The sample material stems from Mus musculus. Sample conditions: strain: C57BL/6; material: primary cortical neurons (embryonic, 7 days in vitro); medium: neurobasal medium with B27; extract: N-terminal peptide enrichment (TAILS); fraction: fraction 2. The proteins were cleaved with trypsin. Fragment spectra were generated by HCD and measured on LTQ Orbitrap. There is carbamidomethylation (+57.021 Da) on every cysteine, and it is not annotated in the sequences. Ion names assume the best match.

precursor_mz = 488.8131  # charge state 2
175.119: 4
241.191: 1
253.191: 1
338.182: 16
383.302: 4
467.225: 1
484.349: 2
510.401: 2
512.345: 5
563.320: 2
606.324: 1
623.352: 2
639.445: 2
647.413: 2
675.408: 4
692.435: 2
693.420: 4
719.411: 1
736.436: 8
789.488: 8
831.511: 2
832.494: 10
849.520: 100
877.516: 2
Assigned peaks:
175.119: y1
241.191: b2
338.182: y2
383.302: internal-LLK(me2)
467.225: y3
510.401: b4
512.345: internal-LLK(me2)E
606.324: y4-NH3
623.352: y4
639.445: b5
719.411: y5-NH3
736.436: y5
831.511: y6-H2O
832.494: y6-NH3
849.520: y6
Rank 1: (me2)-VLLK(me2)EYR [0.85]; or (me2)-VLIK(me2)EYR [0.05]
The sequence fits with Ile and with Leu.
Calculated monoisotopic mass: 975.6117 Da
Error: -0.1 ppm
Cleavages seen: 6 of 6
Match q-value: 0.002
Neutral mass: 975.612 Da
Residues the ladder does not order: none